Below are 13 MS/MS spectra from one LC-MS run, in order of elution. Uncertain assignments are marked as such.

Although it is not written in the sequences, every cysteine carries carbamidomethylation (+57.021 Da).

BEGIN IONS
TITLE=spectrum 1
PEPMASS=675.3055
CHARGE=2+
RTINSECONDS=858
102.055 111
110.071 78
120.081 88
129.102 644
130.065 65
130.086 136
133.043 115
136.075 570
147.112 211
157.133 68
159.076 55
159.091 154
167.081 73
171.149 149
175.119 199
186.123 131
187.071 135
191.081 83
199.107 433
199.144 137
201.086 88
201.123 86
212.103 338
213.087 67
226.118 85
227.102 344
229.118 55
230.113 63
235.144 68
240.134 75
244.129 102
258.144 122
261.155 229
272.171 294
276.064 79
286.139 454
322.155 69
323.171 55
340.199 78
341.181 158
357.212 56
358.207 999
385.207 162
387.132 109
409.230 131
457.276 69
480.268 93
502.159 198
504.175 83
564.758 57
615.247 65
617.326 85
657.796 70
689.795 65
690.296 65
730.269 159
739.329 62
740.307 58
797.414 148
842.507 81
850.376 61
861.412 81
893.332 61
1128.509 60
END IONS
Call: PECDLDYVPNK
Assignment confidence: 99%
Competing matches: none found
Elemental formula: C58H88N14O21S | Error: -0.3 ppm
Matched peaks:
m/z 147.112: y1
m/z 261.155: y2
m/z 358.207: y3
m/z 457.276: y4
m/z 227.102: b2
m/z 387.132: b3
m/z 502.159: b4
m/z 615.247: b5
m/z 730.269: b6
m/z 893.332: b7
m/z 129.102: y1-H2O
m/z 130.086: y1-NH3
m/z 244.129: y2-NH3
m/z 340.199: y3-H2O
m/z 341.181: y3-NH3
m/z 199.107: a2
m/z 504.175: int. CDLD
m/z 102.055: imm E
m/z 133.043: imm C(cam)
m/z 136.075: imm Y

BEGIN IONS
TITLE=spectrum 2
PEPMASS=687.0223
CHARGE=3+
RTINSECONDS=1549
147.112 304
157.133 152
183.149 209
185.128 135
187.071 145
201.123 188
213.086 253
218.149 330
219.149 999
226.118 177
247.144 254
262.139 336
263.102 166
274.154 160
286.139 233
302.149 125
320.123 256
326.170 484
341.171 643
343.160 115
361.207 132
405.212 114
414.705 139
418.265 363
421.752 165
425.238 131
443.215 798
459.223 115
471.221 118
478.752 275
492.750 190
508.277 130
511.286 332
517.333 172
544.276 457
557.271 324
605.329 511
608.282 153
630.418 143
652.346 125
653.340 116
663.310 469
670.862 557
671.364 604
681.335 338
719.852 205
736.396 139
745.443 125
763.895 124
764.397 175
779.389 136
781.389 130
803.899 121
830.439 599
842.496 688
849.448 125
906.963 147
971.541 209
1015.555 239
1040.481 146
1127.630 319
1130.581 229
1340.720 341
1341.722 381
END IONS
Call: VFDGLGEPLDGKPQPFVDK picked at isotope +1
Assignment confidence: 99%
Competing matches: none found
Elemental formula: C95H144N22O29
Matched peaks:
m/z 147.112: y1
m/z 262.139: y2
m/z 361.207: y3
m/z 508.277: y4
m/z 605.329: y5
m/z 830.439: y7
m/z 1015.555: y9
m/z 1130.581: y10
m/z 1340.720: y12
m/z 670.862: y12++
m/z 763.895: y14++
m/z 247.144: b2
m/z 219.149: a2
m/z 286.139: int. DGL
m/z 320.123: int. FDG
m/z 326.170: int. PLD
m/z 343.160: int. DGLG
m/z 459.223: int. PFVD
m/z 511.286: int. PLDGK
m/z 671.364: y12++ 13C
m/z 764.397: y14++ 13C
m/z 1341.722: y12 13C

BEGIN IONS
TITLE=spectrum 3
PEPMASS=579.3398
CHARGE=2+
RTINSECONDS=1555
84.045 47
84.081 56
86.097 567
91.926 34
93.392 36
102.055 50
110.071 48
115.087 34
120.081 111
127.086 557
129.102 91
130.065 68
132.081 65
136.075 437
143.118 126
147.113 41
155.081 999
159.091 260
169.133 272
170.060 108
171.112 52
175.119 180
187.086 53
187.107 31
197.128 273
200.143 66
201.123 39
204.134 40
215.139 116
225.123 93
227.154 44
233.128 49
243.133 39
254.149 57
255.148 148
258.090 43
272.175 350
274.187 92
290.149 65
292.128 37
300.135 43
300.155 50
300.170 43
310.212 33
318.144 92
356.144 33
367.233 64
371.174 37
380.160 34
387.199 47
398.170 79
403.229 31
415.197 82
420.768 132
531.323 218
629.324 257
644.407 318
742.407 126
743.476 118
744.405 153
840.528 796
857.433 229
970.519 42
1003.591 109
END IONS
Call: GPYPVIGLVSR
Assignment confidence: 98%
Competing matches: none found
Elemental formula: C54H88N14O14 | Error: +4.0 ppm
Matched peaks:
m/z 175.119: y1
m/z 531.323: y5
m/z 644.407: y6
m/z 743.476: y7
m/z 840.528: y8
m/z 420.768: y8++
m/z 1003.591: y9
m/z 155.081: b2
m/z 318.144: b3
m/z 415.197: b4
m/z 300.135: b3-H2O
m/z 127.086: a2
m/z 290.149: a3
m/z 387.199: a4
m/z 143.118: int. IG-CO
m/z 169.133: int. PV-CO
m/z 171.112: int. IG
m/z 187.107: int. VS
m/z 197.128: int. PV
m/z 310.212: int. PVI
m/z 367.233: int. PVIG
m/z 86.097: imm L/I
m/z 136.075: imm Y

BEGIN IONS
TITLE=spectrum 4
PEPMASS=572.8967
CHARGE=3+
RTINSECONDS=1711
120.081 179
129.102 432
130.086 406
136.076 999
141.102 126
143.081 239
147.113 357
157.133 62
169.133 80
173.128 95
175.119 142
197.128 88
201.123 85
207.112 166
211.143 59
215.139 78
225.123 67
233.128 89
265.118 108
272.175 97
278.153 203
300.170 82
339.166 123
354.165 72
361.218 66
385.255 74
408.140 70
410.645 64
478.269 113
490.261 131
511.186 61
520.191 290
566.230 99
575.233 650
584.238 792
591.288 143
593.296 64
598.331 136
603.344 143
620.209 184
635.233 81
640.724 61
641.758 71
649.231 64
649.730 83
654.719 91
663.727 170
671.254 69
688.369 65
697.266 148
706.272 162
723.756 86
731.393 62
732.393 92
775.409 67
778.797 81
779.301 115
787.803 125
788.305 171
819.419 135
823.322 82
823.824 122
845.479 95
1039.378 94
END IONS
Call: AAYEDPYFEDSLMK + a calcium ion in place of two protons (+37.947 Da) (site open)
Assignment confidence: 90%
Competing matches: none found
Matched peaks:
m/z 147.113: y1
m/z 278.153: y2
m/z 478.269: y4
m/z 593.296: y5
m/z 584.238: y9++
m/z 641.758: y10++
m/z 706.272: y11++
m/z 787.803: y12++
m/z 823.322: y13++
m/z 143.081: b2
m/z 129.102: y1-H2O
m/z 130.086: y1-NH3
m/z 575.233: y9-H2O++
m/z 697.266: y11-H2O++
m/z 778.797: y12-H2O++
m/z 173.128: int. SL-CO
m/z 201.123: int. SL
m/z 408.140: int. YED
m/z 120.081: imm F
m/z 136.076: imm Y
m/z 779.301: y12-H2O++ 13C
m/z 788.305: y12++ 13C
m/z 823.824: y13++ 13C

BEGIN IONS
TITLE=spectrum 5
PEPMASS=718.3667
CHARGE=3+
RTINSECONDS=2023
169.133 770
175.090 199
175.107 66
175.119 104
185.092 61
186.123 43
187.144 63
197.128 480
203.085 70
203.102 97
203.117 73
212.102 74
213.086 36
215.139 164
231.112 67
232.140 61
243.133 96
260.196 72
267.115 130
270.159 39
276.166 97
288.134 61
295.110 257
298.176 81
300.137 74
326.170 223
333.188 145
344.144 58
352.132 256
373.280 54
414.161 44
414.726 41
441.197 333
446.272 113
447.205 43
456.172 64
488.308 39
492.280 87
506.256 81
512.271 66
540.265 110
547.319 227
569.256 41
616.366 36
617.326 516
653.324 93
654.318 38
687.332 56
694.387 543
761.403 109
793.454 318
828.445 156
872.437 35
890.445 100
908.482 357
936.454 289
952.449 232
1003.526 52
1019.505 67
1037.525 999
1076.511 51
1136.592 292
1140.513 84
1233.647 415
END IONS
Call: DIDKPFAMPVEDVFTITGR picked at isotope +2
Assignment confidence: 99%
Competing matches: none found
Elemental formula: C97H151N23O30S
Matched peaks:
m/z 175.119: y1
m/z 232.140: y2
m/z 333.188: y3
m/z 446.272: y4
m/z 547.319: y5
m/z 694.387: y6
m/z 793.454: y7
m/z 908.482: y8
m/z 1037.525: y9
m/z 1136.592: y10
m/z 1233.647: y11
m/z 617.326: y11++
m/z 344.144: b3
m/z 1019.505: y9-H2O
m/z 169.133: int. PV-CO
m/z 175.090: int. AM-CO
m/z 187.144: int. TI-CO
m/z 197.128: int. PV
m/z 203.085: int. AM
m/z 215.139: int. TI
m/z 300.137: int. AMP
m/z 326.170: int. PVE
m/z 441.197: int. PVED
m/z 447.205: int. PFAM
m/z 540.265: int. PVEDV
m/z 687.332: int. PVEDVF

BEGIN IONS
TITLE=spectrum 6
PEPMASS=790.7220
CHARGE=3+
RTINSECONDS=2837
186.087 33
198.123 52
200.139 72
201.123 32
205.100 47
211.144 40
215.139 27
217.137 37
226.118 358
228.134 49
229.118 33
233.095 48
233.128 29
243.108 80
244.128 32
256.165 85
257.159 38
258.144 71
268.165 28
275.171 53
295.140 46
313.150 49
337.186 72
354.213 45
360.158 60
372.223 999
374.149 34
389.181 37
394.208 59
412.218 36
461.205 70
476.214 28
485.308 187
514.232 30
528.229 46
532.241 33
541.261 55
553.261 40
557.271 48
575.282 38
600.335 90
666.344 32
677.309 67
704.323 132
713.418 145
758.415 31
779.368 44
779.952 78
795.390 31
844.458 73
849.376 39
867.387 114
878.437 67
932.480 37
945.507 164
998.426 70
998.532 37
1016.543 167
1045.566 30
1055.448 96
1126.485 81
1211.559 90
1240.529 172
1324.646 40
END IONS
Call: YPQSVEYMGANIATMLDIPQK picked at isotope +1
Assignment confidence: 98%
Competing matches: none found
Elemental formula: C105H165N25O33S2
Matched peaks:
m/z 275.171: y2
m/z 372.223: y3
m/z 485.308: y4
m/z 600.335: y5
m/z 713.418: y6
m/z 844.458: y7
m/z 945.507: y8
m/z 1016.543: y9
m/z 389.181: b3
m/z 476.214: b4
m/z 575.282: b5
m/z 704.323: b6
m/z 867.387: b7
m/z 998.426: b8
m/z 1055.448: b9
m/z 1126.485: b10
m/z 1240.529: b11
m/z 257.159: y2-H2O
m/z 258.144: y2-NH3
m/z 354.213: y3-H2O
m/z 998.532: y9-H2O
m/z 557.271: b5-H2O
m/z 849.376: b7-H2O
m/z 233.128: a2
m/z 186.087: int. AN
m/z 198.123: int. PQ-CO
m/z 200.139: int. NI-CO
m/z 201.123: int. VE-CO
m/z 205.100: int. TM-CO
m/z 211.144: int. IP
m/z 226.118: int. PQ
m/z 228.134: int. NI
m/z 229.118: int. VE
m/z 233.095: int. TM
m/z 243.108: int. GAN
m/z 295.140: int. PQS-H2O
m/z 313.150: int. PQS
m/z 360.158: int. MLD
m/z 374.149: int. MGAN
m/z 412.218: int. PQSV
m/z 461.205: int. TMLD
m/z 541.261: int. PQSVE

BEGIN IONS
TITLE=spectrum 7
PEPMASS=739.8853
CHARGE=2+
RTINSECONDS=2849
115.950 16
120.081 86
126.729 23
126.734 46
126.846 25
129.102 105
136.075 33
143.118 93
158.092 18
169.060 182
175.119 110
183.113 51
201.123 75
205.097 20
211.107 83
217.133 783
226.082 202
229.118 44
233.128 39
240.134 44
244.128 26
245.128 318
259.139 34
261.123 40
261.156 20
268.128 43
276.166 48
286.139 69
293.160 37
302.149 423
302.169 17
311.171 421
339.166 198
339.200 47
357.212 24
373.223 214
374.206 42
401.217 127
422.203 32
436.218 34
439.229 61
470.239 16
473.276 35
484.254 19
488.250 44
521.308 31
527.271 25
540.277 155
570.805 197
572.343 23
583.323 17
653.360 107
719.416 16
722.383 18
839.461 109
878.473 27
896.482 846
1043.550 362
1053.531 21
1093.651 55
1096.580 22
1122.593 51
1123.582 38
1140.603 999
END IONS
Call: AN(-nh3)GIPFGVSITYTR
Assignment confidence: 75%
Competing matches: none found
Matched peaks:
m/z 175.119: y1
m/z 276.166: y2
m/z 439.229: y3
m/z 540.277: y4
m/z 653.360: y5
m/z 839.461: y7
m/z 896.482: y8
m/z 1043.550: y9
m/z 1140.603: y10
m/z 570.805: y10++
m/z 169.060: b2
m/z 226.082: b3
m/z 339.166: b4
m/z 436.218: b5
m/z 158.092: y1-NH3
m/z 259.139: y2-NH3
m/z 422.203: y3-NH3
m/z 722.383: y6-H2O
m/z 878.473: y8-H2O
m/z 1122.593: y10-H2O
m/z 1123.582: y10-NH3
m/z 311.171: a4
m/z 183.113: int. SI-H2O
m/z 201.123: int. SI
m/z 205.097: int. FG
m/z 217.133: int. PF-CO
m/z 244.128: int. GVS
m/z 245.128: int. PF
m/z 268.128: int. N(-nh3)GI
m/z 302.149: int. PFG
m/z 302.169: int. SIT
m/z 357.212: int. GVSI
m/z 401.217: int. PFGV
m/z 488.250: int. PFGVS
m/z 120.081: imm F
m/z 136.075: imm Y

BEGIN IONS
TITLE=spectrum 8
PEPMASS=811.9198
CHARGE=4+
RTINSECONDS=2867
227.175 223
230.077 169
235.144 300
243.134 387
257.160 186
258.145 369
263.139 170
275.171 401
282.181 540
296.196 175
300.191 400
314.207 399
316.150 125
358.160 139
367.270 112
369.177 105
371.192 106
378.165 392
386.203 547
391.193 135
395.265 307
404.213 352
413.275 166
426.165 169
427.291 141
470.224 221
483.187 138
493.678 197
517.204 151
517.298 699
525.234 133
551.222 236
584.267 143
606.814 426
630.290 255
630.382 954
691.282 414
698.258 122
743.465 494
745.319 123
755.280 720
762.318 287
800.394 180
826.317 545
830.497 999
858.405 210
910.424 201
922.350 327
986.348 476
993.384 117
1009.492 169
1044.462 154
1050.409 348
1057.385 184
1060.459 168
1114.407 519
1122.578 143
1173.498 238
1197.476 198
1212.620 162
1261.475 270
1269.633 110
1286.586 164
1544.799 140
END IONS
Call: VLSILEDEGLSYEHIPSGIDNMSIIIEQK picked at isotope +2
Assignment confidence: 90%
Competing matches: none found
Elemental formula: C143H232N34O49S
Matched peaks:
m/z 275.171: y2
m/z 404.213: y3
m/z 517.298: y4
m/z 630.382: y5
m/z 743.465: y6
m/z 830.497: y7
m/z 1544.799: y14
m/z 300.191: b3
m/z 413.275: b4
m/z 257.160: y2-H2O
m/z 258.145: y2-NH3
m/z 386.203: y3-H2O
m/z 282.181: b3-H2O
m/z 395.265: b4-H2O
m/z 296.196: int. LSI-H2O
m/z 314.207: int. LSI
m/z 358.160: int. LED
m/z 371.192: int. IEQ
m/z 427.291: int. LSIL
m/z 470.224: int. PSGID
m/z 517.204: int. SYEH
m/z 584.267: int. PSGIDN

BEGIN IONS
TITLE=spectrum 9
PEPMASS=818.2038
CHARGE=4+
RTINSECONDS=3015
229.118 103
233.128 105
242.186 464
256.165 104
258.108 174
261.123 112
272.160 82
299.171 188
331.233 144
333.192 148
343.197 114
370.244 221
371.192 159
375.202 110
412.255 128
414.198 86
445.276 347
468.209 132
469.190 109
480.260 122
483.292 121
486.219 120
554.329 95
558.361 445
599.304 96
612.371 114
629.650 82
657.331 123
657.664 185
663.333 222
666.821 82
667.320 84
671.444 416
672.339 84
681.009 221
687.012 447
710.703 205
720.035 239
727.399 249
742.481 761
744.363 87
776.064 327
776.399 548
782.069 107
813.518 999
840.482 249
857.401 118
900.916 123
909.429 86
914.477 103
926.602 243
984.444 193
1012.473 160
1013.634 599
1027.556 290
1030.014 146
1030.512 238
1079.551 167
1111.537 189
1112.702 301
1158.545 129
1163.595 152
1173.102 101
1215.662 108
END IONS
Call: LKQELDIPVFHDDQ(deam)HGTAVVVLAAIINALK picked at isotope +1
Assignment confidence: 60%
Competing matches: LKQELDIPVFHDDQHGTAVVVLAAIINALK picked at isotope +2 30%
Deamidation and a 13C precursor both add about 1 Da.
Matched peaks, taking the likeliest candidate:
m/z 331.233: y3
m/z 445.276: y4
m/z 558.361: y5
m/z 671.444: y6
m/z 742.481: y7
m/z 813.518: y8
m/z 926.602: y9
m/z 242.186: b2
m/z 370.244: b3
m/z 612.371: b5
m/z 727.399: b6
m/z 840.482: b7
m/z 1163.595: b21-NH3++
m/z 256.165: int. LAA
m/z 272.160: int. TAV
m/z 299.171: int. INA
m/z 371.192: int. QEL
m/z 412.255: int. AIIN
m/z 486.219: int. QELD

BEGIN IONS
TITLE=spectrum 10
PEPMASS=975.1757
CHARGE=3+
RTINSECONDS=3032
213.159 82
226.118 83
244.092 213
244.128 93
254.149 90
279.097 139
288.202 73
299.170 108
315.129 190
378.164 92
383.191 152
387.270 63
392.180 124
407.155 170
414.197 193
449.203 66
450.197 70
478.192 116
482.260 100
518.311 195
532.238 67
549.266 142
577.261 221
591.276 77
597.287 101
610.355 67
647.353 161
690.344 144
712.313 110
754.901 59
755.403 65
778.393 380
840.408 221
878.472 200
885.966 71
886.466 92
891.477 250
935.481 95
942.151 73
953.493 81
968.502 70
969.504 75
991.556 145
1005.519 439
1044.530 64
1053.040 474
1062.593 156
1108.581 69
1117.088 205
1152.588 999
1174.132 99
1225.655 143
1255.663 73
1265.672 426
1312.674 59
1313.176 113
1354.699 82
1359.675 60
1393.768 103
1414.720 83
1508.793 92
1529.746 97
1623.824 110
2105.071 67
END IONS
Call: VAQDYIKPGVEVDDKIFNLMEMVIR picked at isotope +1
Assignment confidence: 99%
Competing matches: none found
Elemental formula: C131H212N32O39S2
Matched peaks:
m/z 288.202: y2
m/z 387.270: y3
m/z 518.311: y4
m/z 647.353: y5
m/z 778.393: y6
m/z 891.477: y7
m/z 1005.519: y8
m/z 1152.588: y9
m/z 1265.672: y10
m/z 1393.768: y11
m/z 1508.793: y12
m/z 754.901: y12++
m/z 1623.824: y13
m/z 2105.071: y18
m/z 1053.040: y18++
m/z 1117.088: y19++
m/z 1312.674: y22++
m/z 299.170: b3
m/z 414.197: b4
m/z 577.261: b5
m/z 690.344: b6
m/z 1414.720: b13
m/z 1529.746: b14
m/z 885.966: b16++
m/z 1044.530: y18-NH3++
m/z 1108.581: y19-NH3++
m/z 549.266: a5
m/z 213.159: int. VI
m/z 244.092: int. QD
m/z 244.128: int. DK
m/z 254.149: int. PGV
m/z 279.097: int. DY
m/z 315.129: int. AQD
m/z 383.191: int. PGVE
m/z 392.180: int. DYI
m/z 407.155: int. QDY
m/z 478.192: int. AQDY
m/z 482.260: int. PGVEV
m/z 597.287: int. PGVEVD
m/z 755.403: y12++ 13C
m/z 886.466: b16++ 13C
m/z 1313.176: y22++ 13C

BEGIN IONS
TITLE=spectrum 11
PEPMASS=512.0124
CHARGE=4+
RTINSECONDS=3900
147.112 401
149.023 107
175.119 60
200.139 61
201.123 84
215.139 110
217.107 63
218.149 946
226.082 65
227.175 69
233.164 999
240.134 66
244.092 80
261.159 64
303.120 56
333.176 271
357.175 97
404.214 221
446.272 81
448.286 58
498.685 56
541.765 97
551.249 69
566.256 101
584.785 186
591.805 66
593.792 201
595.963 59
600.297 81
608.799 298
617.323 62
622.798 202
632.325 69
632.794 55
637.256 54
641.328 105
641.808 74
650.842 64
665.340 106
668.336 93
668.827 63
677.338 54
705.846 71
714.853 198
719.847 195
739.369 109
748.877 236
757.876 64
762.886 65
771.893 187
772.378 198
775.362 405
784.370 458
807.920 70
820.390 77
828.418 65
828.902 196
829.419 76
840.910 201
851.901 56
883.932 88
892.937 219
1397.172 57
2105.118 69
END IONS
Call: FIENLEIFSLLANVADAK with a calcium ion in place of two protons (+37.947 Da) (unlocalised)
Assignment confidence: 40%
Competing matches: none found
Matched peaks:
m/z 147.112: y1
m/z 218.149: y2
m/z 333.176: y3
m/z 404.214: y4
m/z 714.853: y13++
m/z 828.418: y15++
m/z 892.937: y16++
m/z 261.159: b2
m/z 617.323: b5
m/z 200.139: y2-H2O
m/z 201.123: y2-NH3
m/z 705.846: y13-H2O++
m/z 762.886: y14-NH3++
m/z 883.932: y16-H2O++
m/z 600.297: b5-NH3
m/z 233.164: a2
m/z 226.082: int. EN-H2O
m/z 227.175: int. LL
m/z 244.092: int. EN
m/z 357.175: int. IEN

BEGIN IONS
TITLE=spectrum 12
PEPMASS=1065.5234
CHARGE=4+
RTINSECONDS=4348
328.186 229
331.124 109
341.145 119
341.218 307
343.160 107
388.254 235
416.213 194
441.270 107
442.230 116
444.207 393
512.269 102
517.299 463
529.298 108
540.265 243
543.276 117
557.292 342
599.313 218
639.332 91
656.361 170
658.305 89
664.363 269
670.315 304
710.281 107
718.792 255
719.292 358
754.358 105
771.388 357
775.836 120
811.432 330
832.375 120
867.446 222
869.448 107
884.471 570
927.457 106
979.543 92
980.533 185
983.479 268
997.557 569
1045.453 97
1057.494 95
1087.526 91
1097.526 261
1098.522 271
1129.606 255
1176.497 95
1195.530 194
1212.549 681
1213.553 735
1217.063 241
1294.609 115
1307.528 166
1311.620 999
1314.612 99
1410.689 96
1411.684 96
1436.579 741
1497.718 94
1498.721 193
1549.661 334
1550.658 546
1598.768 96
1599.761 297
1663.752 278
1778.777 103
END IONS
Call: ITDNLVDIIPQDSNKPYDMMEIITSVVDNGDFFEIQK picked at isotope +2
Assignment confidence: 95%
Competing matches: none found
Elemental formula: C188H294N44O64S2
Matched peaks:
m/z 388.254: y3
m/z 517.299: y4
m/z 664.363: y5
m/z 811.432: y6
m/z 983.479: y8
m/z 1097.526: y9
m/z 1212.549: y10
m/z 1311.620: y11
m/z 1410.689: y12
m/z 1497.718: y13
m/z 1598.768: y14
m/z 444.207: b4
m/z 557.292: b5
m/z 656.361: b6
m/z 771.388: b7
m/z 884.471: b8
m/z 997.557: b9
m/z 1217.063: b21++
m/z 1195.530: y10-NH3
m/z 1294.609: y11-NH3
m/z 540.265: b5-NH3
m/z 639.332: b6-NH3
m/z 754.358: b7-NH3
m/z 867.446: b8-NH3
m/z 979.543: b9-H2O
m/z 980.533: b9-NH3
m/z 416.213: a4
m/z 529.298: a5
m/z 328.186: int. LVD
m/z 331.124: int. TDN
m/z 341.145: int. PQD
m/z 343.160: int. DNL
m/z 441.270: int. LVDI
m/z 442.230: int. DNLV
m/z 670.315: int. PQDSNK
m/z 1098.522: y9 13C
m/z 1213.553: y10 13C
m/z 1411.684: y12 13C
m/z 1498.721: y13 13C
m/z 1599.761: y14 13C

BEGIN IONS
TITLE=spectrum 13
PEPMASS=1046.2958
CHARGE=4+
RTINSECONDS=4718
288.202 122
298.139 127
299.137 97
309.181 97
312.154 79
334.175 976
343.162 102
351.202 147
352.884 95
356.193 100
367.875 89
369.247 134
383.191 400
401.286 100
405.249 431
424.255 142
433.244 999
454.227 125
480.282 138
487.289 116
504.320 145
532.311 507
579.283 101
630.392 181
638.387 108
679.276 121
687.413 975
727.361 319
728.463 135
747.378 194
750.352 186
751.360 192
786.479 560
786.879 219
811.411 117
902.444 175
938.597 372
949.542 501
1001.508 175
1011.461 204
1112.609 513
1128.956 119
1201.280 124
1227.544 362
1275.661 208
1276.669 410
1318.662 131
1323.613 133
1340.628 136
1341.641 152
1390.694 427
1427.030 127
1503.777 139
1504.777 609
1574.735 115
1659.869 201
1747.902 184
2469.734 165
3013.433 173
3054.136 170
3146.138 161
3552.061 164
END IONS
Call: VAYVVPADVSSAVADM(ox)GSLVTAVTLSGVLDYYYVGTQIIR picked at isotope +3
Assignment confidence: 85%
Competing matches: none found
Elemental formula: C189H300N44O60S
Matched peaks:
m/z 288.202: y2
m/z 401.286: y3
m/z 630.392: y5
m/z 687.413: y6
m/z 786.479: y7
m/z 949.542: y8
m/z 1112.609: y9
m/z 1275.661: y10
m/z 1390.694: y11
m/z 1503.777: y12
m/z 1659.869: y14
m/z 334.175: b3
m/z 433.244: b4
m/z 532.311: b5
m/z 405.249: a4
m/z 504.320: a5
m/z 383.191: int. VPAD
m/z 1276.669: y10 13C
m/z 1504.777: y12 13C

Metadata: Experimental condition: organism: SEM1b microbial consortium (Ruminiclostridium thermocellum, Coprothermobacter proteolyticus, Methanothermobacter thermautotrophicus and others); material: cells from culture; medium: spruce cellulose medium; time: 18 h. The enzyme used for digestion was trypsin. Instrument and fragmentation method: Q Exactive, HCD.